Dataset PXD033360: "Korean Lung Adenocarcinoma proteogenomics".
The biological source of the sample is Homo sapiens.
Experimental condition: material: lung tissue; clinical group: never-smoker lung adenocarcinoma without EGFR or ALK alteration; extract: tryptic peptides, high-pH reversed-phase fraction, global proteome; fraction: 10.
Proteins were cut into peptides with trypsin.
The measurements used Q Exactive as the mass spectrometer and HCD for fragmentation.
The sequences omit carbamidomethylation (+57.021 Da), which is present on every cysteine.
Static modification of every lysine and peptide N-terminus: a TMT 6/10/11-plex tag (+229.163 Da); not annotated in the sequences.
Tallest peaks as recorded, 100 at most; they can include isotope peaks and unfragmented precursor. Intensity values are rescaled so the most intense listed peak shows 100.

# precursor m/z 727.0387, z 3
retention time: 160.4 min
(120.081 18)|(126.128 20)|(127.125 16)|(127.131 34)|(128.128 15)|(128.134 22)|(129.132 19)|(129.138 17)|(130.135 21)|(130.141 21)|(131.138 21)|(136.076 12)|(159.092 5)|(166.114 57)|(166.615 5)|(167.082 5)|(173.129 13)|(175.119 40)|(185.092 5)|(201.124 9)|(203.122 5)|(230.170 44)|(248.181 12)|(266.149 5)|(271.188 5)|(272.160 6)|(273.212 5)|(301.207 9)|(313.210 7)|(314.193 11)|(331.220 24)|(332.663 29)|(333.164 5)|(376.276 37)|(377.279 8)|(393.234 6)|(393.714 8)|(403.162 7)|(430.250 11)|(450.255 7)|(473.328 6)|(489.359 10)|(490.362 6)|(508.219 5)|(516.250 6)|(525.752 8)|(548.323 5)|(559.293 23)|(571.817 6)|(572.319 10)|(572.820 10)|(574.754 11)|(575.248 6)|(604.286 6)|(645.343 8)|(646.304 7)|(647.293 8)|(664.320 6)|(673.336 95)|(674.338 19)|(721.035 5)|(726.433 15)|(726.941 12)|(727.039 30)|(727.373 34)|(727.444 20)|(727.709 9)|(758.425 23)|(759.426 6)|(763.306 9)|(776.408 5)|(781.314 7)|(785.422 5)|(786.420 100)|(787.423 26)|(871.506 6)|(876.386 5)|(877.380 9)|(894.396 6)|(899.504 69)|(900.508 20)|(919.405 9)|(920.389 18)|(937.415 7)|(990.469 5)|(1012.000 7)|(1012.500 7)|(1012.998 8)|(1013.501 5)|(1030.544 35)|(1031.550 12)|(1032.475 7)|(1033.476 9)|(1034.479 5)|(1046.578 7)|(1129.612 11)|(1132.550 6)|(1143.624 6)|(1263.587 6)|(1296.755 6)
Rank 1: AEENLLMVLGTDMSDRR - 0.99
Molecular formula: C87[13C]4H156N25[15N]O31S2; Calculated monoisotopic mass: 2178.0976 Da; Matched intensity: 73%; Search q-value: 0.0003; Organism: Homo sapiens; Neutral mass: 2178.094 Da; Stretches of unproven order: G10-D12, M13-D15
Assignments: 126.128 [reporter]; 127.125 [reporter]; 127.131 [reporter]; 128.128 [reporter]; 128.134 [reporter]; 129.132 [reporter]; 129.138 [reporter]; 130.135 [reporter]; 130.141 [reporter]; 131.138 [reporter]; 166.114 [y2^2+]; 166.615 [y2^2+ isotope]; 175.119 [y1]; 230.170 [tag ion]; 272.160 [int LGT]; 273.212 [a1]; 301.207 [b1]; 313.210 [y2-H2O]; 314.193 [y2-NH3]; 331.220 [y2]; 332.663 [y5^2+]; 333.164 [y5^2+ isotope]; 430.250 [b2]; 516.250 [y4-NH3]; 525.752 [y9^2+]; 559.293 [b3]; 645.343 [a4]; 646.304 [y5-H2O]; 647.293 [y5-NH3]; 664.320 [y5]; 673.336 [b4]; 674.338 [b4 isotope]; 721.035 [precursor-H2O^3+]; 727.039 [precursor^3+]; 727.373 [precursor^3+ isotope]; 727.709 [precursor^3+ 2nd isotope]; 758.425 [a5]; 759.426 [a5 isotope]; 786.420 [b5]; 787.423 [b5 isotope]; 871.506 [a6]; 899.504 [b6]; 900.508 [b6 isotope]; 919.405 [y8-H2O]; 920.389 [y8-NH3]; 937.415 [y8]; 1030.544 [b7]; 1031.550 [b7 isotope]; 1033.476 [y9-NH3]; 1034.479 [y9-NH3 isotope]; 1129.612 [b8]; 1132.550 [y10-NH3]; 1263.587 [y11-NH3]